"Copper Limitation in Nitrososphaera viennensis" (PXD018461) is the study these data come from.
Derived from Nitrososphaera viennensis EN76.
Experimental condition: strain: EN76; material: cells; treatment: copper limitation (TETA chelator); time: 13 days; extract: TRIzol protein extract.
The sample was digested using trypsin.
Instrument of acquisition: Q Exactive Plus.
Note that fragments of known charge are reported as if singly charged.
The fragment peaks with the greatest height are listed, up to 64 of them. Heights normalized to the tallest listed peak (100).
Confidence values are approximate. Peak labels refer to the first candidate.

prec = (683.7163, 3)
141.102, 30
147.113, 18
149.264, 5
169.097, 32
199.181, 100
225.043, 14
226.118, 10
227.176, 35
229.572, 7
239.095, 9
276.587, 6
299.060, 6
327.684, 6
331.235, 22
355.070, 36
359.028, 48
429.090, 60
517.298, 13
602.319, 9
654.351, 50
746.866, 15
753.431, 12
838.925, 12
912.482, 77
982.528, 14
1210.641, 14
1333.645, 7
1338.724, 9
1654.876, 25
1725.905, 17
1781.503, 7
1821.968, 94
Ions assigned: y1 147.113; y3 331.235; y5 517.298; y6 654.351; y6²⁺ 327.684; y7 753.431; y10 982.528; y12 1210.641; y13 1338.724; y17 1654.876; y18 1725.905; b2 227.176; a2 199.181; internal PA-CO 141.102; internal PA 169.097; internal PAG 226.118
Candidate peptides:
#1 LLPAGSTAKDLAGTVHADLAK (99%)
Formula: C90H153N25O29
Monoisotopic mass: 2048.1266 Da
Cleavages seen: 11 of 20
Taxon: Nitrososphaera viennensis
Observed mass: 2048.127 Da
Order not fixed by the main ion series: G5-A8, D10-L11, A12-T14, A17-D18, L19-A20